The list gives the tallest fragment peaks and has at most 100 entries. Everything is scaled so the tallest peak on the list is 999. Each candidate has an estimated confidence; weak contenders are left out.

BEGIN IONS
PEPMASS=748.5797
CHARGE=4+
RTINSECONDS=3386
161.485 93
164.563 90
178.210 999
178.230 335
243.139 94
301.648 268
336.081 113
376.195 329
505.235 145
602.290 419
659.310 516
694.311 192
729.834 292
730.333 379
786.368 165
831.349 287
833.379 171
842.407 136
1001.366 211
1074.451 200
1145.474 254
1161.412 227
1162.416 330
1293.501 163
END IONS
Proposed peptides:
1. EYQC[+57.0215]HVDSC[+57.0215]LQLAK[+114.0429]ADQGDGPEGSGR (90%)
Formula: C120H187N39O47S2
Theoretical neutral mass: 2990.2883 Da
Bond coverage: 10 of 25
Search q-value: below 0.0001
Protein match: BRCA1-A complex subunit RAP80 (UIMC1, Q96RL1)
Organism: Homo sapiens
Order not fixed by the main ion series: E1-Q11, D16-Q17, G18-D19, G23-R26
Peak assignments: y6(2+) 301.648, y4 376.195, y5 505.235, y6 602.290, y7 659.310, y13(2+) 694.311, y14(2+) 729.834, y14(2+) isotope 730.333, y15(2+) 786.368, y9 831.349, b8-H2O 1001.366, y11 1074.451, y12 1145.474, b9-H2O 1161.412

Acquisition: The material is from Homo sapiens. Proteolysis was carried out with trypsin. For these measurements the instrument was Orbitrap Fusion Lumos and fragmentation was done by HCD.